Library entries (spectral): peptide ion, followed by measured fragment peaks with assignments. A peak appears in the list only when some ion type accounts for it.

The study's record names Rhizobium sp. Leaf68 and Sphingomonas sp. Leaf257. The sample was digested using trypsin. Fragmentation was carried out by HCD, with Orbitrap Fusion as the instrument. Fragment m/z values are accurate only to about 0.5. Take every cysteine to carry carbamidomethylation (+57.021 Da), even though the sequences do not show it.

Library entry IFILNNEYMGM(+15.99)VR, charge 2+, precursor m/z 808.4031
120.2=28 Imm-F,136.1=17 Imm-Y,
175.1=22 y1,233.2=53 a2,
261.1=100 b2,374.3=40 b3,
478.2=24 y4,609.4=29 y5,
772.4=35 y6,773.5=12 y6 isotope,
799.5=13 precursor-18(2+),901.4=20 y7,
1015.4=13 y8,1129.5=11 y9
Probability correct: 0.95

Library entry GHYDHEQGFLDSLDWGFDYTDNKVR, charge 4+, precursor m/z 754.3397
120.1=72 Imm-F,136.1=30 Imm-Y,
159.1=47 Imm-W,175.0=31 y1,
195.1=55 b2,434.2=37 b7(2+),
462.8=77 b8(2+),506.0=35 y8(2+) or y12(3+),
536.4=56 b9(2+),579.5=28 y9(2+),
593.0=38 b10(2+),650.6=50 b11(2+),
685.1=31 b12-18(2+),701.1=100 y11(2+),
732.6=29 y6,739.2=27 b6,
758.6=40 y12(2+),858.7=45 y14(2+),
895.5=36 y7,1010.6=43 y8
Probability correct: 0.99

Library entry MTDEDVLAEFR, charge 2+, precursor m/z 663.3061
120.2=9 Imm-F,175.1=19 y1,
205.1=60 a2,215.1=15 b2-18,
233.1=38 b2,322.2=56 y2,
330.1=21 b3-18,348.1=21 b3,
451.2=29 y3,522.2=76 y4,
523.2=29 y4 isotope,574.2=9 b5-18,
592.2=10 b5,635.4=100 y5,
636.3=48 y5 isotope,734.4=48 y6,
735.4=30 y6 isotope,849.5=55 y7,
850.5=30 y7 isotope,978.5=22 y8,
1093.6=34 y9
Probability correct: 0.99

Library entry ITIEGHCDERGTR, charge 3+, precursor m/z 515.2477
175.1=10 y1,187.2=35 a2,
215.2=21 b2,309.8=56 y5(2+),
444.1=16 y11(3+),447.3=13 y7(2+),
489.2=10 y4,544.3=92 y9(2+),
608.9=89 y10(2+),665.4=100 y11(2+),
707.0=10 y12-18(2+),716.0=98 y12(2+)
Probability correct: 0.99

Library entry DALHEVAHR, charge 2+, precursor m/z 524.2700
110.2=10 Imm-H,175.1=27 y1,
187.1=16 b2,282.2=8 b3-18,
312.2=7 y2,374.8=100 y6(2+),
383.2=18 y3,409.3=8 a4,
431.4=28 y7(2+),437.2=18 b4,
482.3=42 y4,483.4=9 y4 isotope,
515.2=10 precursor-18(2+),566.3=16 b5,
611.3=74 y5,612.2=16 y5 isotope,
665.4=8 b6,736.4=7 b7,
748.4=44 y6
Probability correct: 0.99